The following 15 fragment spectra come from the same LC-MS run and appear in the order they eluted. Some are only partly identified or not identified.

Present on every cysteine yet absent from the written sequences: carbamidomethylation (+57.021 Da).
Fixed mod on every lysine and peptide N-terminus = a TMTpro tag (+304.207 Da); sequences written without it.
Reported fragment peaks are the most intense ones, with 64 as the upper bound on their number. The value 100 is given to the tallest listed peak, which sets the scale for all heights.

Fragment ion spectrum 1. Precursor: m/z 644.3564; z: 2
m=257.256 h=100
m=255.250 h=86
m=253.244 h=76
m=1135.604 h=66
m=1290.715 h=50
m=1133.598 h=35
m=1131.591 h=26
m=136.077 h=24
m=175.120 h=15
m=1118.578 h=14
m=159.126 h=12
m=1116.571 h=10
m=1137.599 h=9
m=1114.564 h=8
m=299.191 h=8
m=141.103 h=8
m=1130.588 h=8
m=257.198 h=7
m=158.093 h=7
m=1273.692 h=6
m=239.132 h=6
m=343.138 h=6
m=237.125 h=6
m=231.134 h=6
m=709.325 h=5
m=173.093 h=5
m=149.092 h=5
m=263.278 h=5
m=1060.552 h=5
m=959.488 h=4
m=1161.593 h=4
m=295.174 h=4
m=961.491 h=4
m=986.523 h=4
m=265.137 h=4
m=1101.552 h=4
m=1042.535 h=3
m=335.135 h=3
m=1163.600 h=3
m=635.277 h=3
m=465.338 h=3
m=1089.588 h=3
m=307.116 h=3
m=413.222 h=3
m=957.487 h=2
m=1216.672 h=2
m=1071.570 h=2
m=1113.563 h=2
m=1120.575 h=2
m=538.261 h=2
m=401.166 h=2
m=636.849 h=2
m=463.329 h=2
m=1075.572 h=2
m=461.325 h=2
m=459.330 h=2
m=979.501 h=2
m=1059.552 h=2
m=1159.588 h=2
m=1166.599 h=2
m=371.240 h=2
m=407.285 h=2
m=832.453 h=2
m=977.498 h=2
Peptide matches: no reliable match

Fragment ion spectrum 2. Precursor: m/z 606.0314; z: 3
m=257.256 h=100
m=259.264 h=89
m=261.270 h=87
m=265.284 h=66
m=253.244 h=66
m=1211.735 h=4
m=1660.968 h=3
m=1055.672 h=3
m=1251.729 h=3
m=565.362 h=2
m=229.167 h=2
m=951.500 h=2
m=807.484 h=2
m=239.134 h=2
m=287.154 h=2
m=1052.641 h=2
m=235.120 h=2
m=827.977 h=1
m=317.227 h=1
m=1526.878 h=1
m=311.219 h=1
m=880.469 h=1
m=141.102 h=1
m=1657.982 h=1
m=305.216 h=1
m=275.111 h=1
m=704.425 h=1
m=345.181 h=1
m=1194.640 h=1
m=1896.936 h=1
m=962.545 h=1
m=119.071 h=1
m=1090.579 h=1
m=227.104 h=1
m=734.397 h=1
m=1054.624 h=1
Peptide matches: not identified

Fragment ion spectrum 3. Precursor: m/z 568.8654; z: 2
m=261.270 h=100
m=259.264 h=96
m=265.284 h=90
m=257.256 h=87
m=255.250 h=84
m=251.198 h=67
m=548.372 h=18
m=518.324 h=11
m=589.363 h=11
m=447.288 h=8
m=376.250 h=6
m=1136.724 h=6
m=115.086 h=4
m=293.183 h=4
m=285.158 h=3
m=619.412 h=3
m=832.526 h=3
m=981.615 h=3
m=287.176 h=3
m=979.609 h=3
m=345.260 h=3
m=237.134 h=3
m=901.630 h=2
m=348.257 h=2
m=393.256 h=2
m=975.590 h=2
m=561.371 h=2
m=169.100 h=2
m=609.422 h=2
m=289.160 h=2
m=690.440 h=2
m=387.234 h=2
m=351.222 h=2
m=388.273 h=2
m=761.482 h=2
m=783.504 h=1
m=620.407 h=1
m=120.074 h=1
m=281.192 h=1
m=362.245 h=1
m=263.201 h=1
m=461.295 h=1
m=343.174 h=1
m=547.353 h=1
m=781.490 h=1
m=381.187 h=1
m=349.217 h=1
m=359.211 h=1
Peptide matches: none found

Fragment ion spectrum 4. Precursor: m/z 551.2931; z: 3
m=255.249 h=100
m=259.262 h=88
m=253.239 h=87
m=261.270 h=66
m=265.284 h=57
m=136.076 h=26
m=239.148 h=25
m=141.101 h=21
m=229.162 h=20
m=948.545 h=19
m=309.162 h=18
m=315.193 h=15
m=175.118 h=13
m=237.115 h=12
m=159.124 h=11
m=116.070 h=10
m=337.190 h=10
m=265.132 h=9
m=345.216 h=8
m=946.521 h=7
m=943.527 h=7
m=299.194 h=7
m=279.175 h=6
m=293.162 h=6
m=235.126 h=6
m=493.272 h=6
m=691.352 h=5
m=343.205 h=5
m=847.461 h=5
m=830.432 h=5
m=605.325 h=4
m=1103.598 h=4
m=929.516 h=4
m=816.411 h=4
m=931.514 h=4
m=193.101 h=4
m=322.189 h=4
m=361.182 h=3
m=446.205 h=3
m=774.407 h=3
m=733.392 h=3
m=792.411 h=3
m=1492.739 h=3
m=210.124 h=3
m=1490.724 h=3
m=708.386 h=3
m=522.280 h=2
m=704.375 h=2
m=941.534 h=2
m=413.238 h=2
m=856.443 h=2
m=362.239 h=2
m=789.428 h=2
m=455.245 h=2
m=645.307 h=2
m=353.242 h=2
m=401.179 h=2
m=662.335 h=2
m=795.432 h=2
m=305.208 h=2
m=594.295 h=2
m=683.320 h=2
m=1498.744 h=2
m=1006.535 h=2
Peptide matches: unidentified

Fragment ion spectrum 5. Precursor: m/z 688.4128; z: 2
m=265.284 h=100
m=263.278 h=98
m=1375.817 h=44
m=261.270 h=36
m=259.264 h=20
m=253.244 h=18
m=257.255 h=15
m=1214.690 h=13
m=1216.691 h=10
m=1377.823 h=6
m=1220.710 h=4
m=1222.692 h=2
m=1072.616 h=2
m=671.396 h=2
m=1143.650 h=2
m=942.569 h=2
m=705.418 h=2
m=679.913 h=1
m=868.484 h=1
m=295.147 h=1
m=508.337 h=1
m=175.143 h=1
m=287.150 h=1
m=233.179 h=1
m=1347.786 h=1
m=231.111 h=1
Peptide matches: no confident match

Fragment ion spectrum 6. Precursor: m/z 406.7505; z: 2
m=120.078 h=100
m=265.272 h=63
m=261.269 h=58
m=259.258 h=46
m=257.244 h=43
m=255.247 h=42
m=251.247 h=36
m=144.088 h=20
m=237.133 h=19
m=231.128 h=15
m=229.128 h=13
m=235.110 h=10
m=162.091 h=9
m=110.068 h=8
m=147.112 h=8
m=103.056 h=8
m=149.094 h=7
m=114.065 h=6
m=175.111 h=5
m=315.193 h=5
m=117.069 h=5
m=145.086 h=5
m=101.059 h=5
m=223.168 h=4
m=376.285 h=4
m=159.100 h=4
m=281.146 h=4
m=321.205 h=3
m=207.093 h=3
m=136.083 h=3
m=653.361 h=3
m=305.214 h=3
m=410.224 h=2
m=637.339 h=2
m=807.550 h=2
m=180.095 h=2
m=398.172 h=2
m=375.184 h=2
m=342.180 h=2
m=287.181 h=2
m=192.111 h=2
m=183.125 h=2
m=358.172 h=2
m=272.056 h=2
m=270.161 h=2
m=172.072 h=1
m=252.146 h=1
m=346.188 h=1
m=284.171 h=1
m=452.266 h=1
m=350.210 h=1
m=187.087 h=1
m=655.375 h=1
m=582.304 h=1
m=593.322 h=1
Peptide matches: unidentified

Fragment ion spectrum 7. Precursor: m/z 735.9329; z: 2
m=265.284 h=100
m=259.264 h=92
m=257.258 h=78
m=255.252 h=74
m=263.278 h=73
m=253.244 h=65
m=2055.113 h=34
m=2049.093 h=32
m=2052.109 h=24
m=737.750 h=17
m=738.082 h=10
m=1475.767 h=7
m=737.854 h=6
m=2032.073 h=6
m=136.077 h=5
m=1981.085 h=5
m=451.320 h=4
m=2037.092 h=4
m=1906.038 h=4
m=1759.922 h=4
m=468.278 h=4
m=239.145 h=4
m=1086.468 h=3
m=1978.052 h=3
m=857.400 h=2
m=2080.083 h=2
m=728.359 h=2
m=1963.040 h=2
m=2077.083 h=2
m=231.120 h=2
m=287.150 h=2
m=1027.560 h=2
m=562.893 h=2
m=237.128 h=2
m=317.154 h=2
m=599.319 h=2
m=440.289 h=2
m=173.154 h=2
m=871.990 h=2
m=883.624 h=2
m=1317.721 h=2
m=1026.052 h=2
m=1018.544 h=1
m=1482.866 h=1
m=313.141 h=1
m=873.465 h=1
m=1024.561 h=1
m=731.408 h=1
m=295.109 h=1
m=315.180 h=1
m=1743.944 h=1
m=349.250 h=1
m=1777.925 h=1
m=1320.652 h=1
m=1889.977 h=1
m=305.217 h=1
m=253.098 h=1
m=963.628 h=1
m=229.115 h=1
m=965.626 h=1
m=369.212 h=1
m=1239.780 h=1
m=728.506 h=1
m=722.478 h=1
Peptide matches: no confident match

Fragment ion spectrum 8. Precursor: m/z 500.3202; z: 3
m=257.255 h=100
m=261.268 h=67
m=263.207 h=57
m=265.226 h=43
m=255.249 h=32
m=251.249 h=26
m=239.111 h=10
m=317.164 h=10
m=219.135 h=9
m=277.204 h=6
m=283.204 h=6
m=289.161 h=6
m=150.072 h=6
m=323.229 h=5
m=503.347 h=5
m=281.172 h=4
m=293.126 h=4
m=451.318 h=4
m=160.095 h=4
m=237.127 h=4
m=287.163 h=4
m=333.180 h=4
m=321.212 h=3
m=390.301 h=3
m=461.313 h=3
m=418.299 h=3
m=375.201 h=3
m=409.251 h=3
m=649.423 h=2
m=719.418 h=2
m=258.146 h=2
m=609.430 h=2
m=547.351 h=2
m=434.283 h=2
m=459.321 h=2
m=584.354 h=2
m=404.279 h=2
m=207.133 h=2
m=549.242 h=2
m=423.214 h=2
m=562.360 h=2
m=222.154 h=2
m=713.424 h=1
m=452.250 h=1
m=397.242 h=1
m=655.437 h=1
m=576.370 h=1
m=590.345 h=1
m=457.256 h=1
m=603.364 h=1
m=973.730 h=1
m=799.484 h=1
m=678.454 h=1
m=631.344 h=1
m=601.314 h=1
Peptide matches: unassigned

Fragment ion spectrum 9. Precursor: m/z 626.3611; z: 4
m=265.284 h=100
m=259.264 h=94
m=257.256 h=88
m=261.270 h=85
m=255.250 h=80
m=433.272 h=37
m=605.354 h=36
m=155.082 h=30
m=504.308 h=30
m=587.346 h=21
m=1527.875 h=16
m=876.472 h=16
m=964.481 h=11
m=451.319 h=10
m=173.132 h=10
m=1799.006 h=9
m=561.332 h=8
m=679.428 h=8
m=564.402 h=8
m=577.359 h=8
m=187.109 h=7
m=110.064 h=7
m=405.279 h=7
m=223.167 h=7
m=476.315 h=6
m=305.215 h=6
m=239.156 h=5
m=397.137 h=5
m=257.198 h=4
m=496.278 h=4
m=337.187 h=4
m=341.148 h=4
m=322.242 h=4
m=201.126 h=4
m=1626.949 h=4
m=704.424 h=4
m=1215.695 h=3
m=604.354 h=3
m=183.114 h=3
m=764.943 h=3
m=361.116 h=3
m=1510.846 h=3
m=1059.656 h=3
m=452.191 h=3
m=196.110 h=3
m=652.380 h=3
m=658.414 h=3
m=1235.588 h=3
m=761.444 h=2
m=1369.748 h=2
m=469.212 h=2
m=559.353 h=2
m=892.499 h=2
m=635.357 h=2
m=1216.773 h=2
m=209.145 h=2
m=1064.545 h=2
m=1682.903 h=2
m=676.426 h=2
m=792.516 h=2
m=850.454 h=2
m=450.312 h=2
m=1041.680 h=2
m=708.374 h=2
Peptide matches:
1) QAQARVLSHQDDTALLK	30%
2) QQLSGHAMVVTGLAVSPAK	10%
The evidence is split between these peptides.
Explained peaks under the best match: 451.319 y1 +K, 564.402 y2 +L, 433.272 b1 +Q, 504.308 b2 +A, 405.279 a1, 476.315 a2, 305.215 intact tag

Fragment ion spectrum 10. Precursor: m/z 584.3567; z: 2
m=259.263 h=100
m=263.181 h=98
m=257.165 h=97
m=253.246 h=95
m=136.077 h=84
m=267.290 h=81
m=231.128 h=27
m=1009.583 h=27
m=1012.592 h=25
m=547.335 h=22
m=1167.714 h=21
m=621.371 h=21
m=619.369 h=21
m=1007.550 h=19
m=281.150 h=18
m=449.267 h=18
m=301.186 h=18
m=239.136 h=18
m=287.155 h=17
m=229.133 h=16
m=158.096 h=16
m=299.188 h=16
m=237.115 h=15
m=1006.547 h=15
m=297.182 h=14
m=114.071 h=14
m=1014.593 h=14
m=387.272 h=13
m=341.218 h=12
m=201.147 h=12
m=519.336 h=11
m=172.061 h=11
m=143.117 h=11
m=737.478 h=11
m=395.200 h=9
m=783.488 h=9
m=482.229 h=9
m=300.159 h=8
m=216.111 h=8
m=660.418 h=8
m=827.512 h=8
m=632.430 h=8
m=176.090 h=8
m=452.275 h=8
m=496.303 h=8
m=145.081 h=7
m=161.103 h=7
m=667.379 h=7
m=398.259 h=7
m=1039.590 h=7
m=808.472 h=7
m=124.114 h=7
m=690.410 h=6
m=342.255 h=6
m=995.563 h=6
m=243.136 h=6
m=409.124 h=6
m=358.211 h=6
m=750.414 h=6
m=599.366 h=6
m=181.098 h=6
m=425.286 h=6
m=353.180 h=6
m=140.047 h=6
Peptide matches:
1) LELLYGR	15%
2) ELLLYGR	15%
3) LESFVLR	10%
The evidence is split between these peptides.
Explained peaks under the best match: 395.200 y3 +YGR, 621.371 y5 +LL, 750.414 y6 +E, 547.335 b2 +LE, 660.418 b3 +L, 519.336 a2, 632.430 a3, 136.077 Imm-Y

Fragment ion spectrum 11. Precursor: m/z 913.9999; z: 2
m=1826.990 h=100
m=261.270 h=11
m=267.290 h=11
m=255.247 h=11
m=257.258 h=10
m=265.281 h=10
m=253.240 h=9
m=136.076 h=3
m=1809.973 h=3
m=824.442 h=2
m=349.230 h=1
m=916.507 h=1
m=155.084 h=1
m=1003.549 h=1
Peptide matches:
1) ENLYPYLGPSTLR	60%
Explained peaks: 1003.549 y9, 824.442 b4, 1826.990 parent, 136.076 Imm-Y

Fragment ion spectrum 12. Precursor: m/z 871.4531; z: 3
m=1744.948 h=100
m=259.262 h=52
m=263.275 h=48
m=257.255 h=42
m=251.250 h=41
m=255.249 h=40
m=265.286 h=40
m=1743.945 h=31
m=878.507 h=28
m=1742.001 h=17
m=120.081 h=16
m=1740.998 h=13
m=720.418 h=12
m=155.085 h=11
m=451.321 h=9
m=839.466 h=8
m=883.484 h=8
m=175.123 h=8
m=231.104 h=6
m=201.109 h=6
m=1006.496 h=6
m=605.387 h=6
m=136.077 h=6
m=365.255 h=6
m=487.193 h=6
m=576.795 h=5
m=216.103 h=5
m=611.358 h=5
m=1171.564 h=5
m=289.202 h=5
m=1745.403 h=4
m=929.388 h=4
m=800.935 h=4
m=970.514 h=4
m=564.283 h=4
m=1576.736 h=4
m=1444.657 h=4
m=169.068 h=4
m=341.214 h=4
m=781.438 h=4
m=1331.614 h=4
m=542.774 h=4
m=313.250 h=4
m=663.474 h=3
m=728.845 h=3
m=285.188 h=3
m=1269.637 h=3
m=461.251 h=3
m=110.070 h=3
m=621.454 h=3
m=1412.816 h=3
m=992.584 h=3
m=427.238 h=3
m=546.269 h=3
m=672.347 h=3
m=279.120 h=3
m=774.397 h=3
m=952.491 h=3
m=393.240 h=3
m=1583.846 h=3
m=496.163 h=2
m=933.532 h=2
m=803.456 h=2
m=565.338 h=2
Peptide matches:
1) SNTIYSNSSESFLPGICK	75%
Explained peaks: 451.321 y1 +K, 611.358 y2 +C, 878.507 y5 +PGI, 720.418 b4, 883.484 b5 +Y, 970.514 b6 +S, 120.081 Imm-F, 136.077 Imm-Y

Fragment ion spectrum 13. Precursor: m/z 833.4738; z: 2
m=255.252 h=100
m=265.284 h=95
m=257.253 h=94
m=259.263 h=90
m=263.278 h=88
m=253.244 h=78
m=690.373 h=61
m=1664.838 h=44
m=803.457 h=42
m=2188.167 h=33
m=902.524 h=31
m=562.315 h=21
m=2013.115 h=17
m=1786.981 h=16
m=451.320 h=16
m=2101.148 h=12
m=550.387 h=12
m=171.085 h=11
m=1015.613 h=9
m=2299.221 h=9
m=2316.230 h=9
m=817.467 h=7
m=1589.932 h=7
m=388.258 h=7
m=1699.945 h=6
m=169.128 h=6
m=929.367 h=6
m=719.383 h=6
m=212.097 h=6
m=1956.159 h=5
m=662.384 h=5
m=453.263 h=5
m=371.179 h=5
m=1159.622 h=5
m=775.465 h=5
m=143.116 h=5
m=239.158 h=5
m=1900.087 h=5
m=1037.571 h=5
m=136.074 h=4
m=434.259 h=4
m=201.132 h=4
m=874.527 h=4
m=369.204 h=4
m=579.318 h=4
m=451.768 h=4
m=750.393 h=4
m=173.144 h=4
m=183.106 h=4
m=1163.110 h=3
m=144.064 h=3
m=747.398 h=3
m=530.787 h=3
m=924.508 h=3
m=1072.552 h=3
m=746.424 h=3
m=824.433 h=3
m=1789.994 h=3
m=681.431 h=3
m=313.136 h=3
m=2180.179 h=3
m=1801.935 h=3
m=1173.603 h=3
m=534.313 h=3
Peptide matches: unknown
Some peaks fit a peptide that may have been co-isolated: EQQIVIQSSGGLSKDDIENMVK (4+, m/z 833.46): 451.320 y1, 550.387 y2, 562.315 b2, 681.431 y3, 690.373 b3, 803.457 b4, 902.524 b5, 924.508 y5, 1015.613 b6, 1699.945 y9, 1786.981 y10, 2101.148 y14, 2188.167 y15, 2316.230 y16

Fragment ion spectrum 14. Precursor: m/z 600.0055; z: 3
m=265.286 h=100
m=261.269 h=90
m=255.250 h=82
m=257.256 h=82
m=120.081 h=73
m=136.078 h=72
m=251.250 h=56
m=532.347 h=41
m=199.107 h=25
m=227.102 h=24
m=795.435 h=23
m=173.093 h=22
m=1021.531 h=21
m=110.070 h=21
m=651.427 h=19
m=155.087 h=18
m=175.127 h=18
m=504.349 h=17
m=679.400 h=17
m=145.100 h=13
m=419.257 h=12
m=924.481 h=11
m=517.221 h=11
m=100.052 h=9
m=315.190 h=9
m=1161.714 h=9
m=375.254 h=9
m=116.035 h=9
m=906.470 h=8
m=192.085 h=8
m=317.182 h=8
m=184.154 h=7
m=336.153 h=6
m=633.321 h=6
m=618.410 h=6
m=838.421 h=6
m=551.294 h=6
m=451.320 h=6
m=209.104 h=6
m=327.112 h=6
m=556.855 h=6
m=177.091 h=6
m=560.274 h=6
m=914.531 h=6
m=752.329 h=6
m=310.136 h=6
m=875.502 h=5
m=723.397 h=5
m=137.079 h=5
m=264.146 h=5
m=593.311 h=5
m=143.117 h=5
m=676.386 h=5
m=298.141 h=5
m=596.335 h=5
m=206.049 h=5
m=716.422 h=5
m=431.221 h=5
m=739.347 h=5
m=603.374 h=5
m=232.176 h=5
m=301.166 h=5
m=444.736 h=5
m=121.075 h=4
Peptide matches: no reliable match

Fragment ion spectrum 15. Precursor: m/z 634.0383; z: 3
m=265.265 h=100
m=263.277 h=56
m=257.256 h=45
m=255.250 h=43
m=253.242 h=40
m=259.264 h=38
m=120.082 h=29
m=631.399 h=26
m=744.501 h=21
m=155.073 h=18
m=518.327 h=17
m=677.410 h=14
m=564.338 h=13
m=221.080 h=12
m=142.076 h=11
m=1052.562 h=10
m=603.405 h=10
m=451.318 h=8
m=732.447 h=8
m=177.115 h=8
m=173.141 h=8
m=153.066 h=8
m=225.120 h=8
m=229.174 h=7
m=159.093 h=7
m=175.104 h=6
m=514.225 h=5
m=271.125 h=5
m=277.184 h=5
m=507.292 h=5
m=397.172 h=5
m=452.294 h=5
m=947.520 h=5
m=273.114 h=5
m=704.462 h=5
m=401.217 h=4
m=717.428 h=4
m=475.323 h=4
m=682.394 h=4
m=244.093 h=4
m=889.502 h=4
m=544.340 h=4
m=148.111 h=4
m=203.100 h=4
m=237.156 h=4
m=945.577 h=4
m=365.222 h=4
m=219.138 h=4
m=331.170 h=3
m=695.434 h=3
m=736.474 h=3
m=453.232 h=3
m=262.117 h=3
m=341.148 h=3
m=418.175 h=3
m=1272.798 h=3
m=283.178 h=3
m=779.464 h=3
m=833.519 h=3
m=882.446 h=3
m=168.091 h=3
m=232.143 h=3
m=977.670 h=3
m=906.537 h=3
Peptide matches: no confident match

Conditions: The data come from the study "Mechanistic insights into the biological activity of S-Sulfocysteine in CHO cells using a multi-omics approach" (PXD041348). The sample analysed here came from Cricetulus griseus. Sample conditions: run type: fraction series; strain: CHO-K1 GS; material: cells; extract: tryptic peptides, high pH reversed-phase fraction; fraction: fraction 3. enzyme=trypsin. The instrument used was timsTOF Pro.